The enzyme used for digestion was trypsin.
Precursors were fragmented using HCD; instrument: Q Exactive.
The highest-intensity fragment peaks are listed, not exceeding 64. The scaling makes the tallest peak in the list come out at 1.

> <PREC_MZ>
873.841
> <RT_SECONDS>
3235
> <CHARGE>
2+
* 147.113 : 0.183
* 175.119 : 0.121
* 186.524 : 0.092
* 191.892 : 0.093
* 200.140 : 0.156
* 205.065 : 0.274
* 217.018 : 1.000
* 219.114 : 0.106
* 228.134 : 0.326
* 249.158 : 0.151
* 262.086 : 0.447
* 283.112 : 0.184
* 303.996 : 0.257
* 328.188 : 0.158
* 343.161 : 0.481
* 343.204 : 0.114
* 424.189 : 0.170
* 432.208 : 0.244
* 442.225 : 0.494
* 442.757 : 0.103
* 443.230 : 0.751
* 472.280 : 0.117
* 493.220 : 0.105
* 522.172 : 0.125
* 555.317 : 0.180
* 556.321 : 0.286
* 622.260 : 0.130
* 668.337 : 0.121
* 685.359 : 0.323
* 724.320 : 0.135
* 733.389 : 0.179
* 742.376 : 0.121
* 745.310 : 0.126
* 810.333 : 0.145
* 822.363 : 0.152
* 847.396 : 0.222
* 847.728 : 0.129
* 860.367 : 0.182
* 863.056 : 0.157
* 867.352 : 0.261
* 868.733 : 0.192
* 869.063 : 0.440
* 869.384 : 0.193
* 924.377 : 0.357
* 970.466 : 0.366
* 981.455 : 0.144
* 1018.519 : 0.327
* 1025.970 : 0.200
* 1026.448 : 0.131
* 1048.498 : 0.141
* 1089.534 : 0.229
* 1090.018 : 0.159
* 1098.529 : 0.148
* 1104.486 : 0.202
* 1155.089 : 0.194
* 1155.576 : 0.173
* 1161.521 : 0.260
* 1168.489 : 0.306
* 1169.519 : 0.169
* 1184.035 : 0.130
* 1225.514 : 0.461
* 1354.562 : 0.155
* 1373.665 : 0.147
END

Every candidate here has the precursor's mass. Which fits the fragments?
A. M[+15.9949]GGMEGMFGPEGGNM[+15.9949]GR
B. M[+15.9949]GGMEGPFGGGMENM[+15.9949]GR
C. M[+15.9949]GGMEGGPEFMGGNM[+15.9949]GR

B.

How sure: secure, 98%
Fragment annotation:
mz,ion
175.12,y1+
205.07,b2+
262.09,b3+
493.22,y4+
522.17,b5+
622.26,y5+
810.33,y7+
860.37,y9-CH4SO+
867.35,y8+
924.38,y9+
1161.52,y12-CH4SO+
1168.49,y11+
1225.51,y12+
1354.56,y13+